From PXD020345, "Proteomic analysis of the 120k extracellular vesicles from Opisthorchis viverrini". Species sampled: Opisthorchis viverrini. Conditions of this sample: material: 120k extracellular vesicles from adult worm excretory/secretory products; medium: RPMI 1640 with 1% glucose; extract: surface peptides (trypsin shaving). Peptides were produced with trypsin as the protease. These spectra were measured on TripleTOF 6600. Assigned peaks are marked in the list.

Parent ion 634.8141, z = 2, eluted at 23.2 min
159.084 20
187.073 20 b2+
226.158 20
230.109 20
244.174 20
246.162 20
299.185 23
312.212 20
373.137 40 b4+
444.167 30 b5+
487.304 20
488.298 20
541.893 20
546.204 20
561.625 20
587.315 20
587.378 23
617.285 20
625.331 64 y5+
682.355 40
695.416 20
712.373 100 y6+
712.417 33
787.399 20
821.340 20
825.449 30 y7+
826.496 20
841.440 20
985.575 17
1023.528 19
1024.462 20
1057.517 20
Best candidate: DADAALSAELHR - 90%
Chemical formula: C52H85N17O20; Calculated monoisotopic mass: 1267.6157 Da; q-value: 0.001; Protein: UTP--glucose-1-phosphate uridylyltransferase (T265_09173, A0A075A5U2); Protein positions: 16-27; Species: Opisthorchis viverrini; Order taken from the database: D1-A2, D3-A4, A8-R12